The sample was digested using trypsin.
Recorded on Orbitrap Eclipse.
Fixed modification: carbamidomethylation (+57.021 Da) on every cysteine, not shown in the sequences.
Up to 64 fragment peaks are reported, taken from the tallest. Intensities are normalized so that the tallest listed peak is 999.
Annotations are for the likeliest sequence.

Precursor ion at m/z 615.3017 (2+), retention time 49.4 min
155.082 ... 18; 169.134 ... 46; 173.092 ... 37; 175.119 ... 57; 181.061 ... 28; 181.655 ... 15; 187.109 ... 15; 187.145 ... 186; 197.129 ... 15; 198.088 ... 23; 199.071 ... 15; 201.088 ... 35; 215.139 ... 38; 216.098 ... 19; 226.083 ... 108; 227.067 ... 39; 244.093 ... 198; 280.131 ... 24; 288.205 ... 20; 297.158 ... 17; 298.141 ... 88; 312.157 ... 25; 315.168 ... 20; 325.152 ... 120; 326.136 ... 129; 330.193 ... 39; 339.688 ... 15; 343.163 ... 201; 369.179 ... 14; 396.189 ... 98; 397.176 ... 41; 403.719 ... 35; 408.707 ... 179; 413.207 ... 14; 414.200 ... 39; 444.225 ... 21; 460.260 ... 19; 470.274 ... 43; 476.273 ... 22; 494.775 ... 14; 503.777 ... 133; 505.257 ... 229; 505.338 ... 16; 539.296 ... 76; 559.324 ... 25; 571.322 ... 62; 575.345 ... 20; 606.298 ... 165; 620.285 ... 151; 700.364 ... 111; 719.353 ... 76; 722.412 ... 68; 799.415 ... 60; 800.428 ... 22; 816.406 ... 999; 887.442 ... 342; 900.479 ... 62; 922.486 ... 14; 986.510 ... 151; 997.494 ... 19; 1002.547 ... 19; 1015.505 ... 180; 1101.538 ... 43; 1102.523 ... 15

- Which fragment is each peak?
    175.119 y1
  288.205 y2
  505.257 y4
  620.285 y5
  719.353 y6
  816.406 y7
  408.707 y7^2
  887.442 y8
  444.225 y8^2
  986.510 y9
  1101.538 y10
  244.093 b2
  343.163 b3
  414.200 b4
  226.083 b2-18
  227.067 b2-17
  325.152 b3-18
  326.136 b3-17
  396.189 b4-18
  397.176 b4-17
  216.098 a2
  315.168 a3
  606.298 parent-18^2
  169.134 internal PV-28
  197.129 internal PV
  312.157 internal PVD
  369.179 internal PVDG

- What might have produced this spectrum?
  QDVAPVDGCIR
Confidence: very strong
Could also be: -
Looks chimeric with: TLDTVETPTPR, charge 2, m/z 615.32; its peaks: b2 215.139, y4 470.274, y5 571.322, y6 700.364, y8 900.479, y9 1015.505